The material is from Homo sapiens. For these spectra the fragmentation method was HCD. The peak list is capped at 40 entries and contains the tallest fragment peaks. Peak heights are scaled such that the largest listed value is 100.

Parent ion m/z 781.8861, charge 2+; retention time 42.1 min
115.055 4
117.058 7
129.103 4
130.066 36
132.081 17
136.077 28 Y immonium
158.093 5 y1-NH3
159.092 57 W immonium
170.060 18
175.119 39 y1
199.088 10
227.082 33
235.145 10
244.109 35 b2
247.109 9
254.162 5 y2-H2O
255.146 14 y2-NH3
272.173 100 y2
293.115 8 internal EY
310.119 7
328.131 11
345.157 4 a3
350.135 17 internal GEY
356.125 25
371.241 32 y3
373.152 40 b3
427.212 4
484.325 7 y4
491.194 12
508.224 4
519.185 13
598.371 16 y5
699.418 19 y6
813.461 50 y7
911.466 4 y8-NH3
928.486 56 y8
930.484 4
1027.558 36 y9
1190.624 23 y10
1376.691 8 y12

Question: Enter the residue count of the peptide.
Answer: Peptide length = 13 residues.

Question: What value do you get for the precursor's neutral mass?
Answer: By the relation M = (m/z − 1.00728) × 2, M is 1561.758 Da.

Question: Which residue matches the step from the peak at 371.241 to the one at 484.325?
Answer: The spacing of 113.084 matches leucine or isoleucine (L/I), whose residue mass is 113.084.

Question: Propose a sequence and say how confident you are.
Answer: WGEYVDNTNLVPR - 99%

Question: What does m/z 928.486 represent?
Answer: That's y8 at m/z 928.486, in other words the last 8 residues (DNTNLVPR), charge 1+.

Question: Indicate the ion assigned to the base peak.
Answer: That peak, m/z 272.173, is y2: the last 2 residues (PR), charge 1+.

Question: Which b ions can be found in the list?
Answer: b2 and b3.